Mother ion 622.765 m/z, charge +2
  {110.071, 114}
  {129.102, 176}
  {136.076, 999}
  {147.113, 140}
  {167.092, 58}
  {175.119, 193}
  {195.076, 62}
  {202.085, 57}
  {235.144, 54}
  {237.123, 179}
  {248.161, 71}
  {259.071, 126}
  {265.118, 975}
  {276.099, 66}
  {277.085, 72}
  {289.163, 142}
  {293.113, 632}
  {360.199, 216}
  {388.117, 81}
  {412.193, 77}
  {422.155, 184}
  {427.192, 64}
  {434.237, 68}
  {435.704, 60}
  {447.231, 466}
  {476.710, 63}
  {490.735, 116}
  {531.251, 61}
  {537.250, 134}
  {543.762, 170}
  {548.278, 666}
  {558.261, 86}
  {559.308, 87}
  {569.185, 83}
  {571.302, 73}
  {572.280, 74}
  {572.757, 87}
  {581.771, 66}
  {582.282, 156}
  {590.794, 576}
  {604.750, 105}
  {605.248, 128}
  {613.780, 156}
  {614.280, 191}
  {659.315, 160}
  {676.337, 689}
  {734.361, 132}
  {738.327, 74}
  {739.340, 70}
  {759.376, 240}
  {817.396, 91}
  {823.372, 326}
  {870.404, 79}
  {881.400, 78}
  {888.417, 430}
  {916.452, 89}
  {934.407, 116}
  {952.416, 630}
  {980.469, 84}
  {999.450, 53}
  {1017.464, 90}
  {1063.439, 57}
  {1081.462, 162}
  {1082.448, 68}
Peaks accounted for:
175.119 y1
289.163 y2
360.199 y3
447.231 y4
548.278 y5
676.337 y6
823.372 y7
412.193 y7++
952.416 y8
476.710 y8++
1081.462 y9
293.113 b2
422.155 b3
531.251 y5-NH3
659.315 y6-NH3
759.376 y7-CH4SO
888.417 y8-CH4SO
934.407 y8-H2O
1017.464 y9-CH4SO
1063.439 y9-H2O
265.118 a2
277.085 int EM(ox)
136.076 imm(Y)
Proposed peptide: YEEM(ox)QTSANR 99%
Elemental formula: C49H77N15O21S; Matched intensity: 63%; Observed mass: 1243.515 Da

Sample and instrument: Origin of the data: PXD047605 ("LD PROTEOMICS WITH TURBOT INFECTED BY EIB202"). In terms of species, the sample is from Scophthalmus maximus. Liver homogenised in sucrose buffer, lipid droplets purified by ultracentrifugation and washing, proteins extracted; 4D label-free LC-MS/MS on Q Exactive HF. The sample: material: liver lipid droplets; time: 48 hours post-injection; treatment: PBS injection (control). The proteins underwent trypsin digestion. Acquisition: HCD on Q Exactive HF.